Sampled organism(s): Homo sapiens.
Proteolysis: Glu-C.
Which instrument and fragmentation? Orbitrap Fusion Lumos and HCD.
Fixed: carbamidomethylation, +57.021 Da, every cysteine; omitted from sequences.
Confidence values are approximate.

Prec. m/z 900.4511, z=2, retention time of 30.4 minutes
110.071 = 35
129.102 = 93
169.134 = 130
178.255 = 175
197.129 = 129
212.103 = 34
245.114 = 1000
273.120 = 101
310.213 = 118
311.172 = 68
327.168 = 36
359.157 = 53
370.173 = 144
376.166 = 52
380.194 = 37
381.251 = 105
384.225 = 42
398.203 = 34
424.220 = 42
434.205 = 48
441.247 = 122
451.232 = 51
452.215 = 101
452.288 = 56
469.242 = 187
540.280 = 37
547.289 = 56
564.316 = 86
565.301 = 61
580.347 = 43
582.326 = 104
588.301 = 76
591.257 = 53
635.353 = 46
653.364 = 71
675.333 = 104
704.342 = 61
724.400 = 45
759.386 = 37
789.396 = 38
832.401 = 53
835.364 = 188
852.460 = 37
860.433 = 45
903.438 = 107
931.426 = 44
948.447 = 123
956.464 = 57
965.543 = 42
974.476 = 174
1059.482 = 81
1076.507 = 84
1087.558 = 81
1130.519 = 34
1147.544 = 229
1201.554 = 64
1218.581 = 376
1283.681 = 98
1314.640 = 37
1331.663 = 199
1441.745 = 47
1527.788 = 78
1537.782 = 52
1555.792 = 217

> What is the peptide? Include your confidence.
ASNPVIAAQLCSKTNPE (99%)

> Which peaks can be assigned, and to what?
245.11: y2, 359.16: y3, 588.30: y5, 675.33: y6, 835.36: y7, 948.45: y8, 1076.51: y9, 1147.54: y10, 1218.58: y11, 1331.66: y12, 1527.79: y14, 273.12: b3, 370.17: b4, 469.24: b5, 582.33: b6, 653.36: b7, 724.40: b8, 852.46: b9, 965.54: b10, 1441.75: b14, 1555.79: b15, 931.43: y8-NH3, 1059.48: y9-NH3, 1130.52: y10-NH3, 1201.55: y11-NH3, 1314.64: y12-NH3, 451.23: b5-H2O, 452.22: b5-NH3, 564.32: b6-H2O, 565.30: b6-NH3, 635.35: b7-H2O, 1537.78: b15-H2O, 441.25: a5, 169.13: PV-CO internal, 197.13: PV internal, 212.10: NP internal, 310.21: PVI internal, 311.17: NPV internal, 376.17: CSK internal, 381.25: PVIA internal, 384.23: IAAQ internal, 398.20: SNPV internal, 452.29: PVIAA internal, 580.35: PVIAAQ internal

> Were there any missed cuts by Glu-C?
None were missed.

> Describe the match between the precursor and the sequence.
Calculated m/z: 900.4515; error: -0.4 ppm.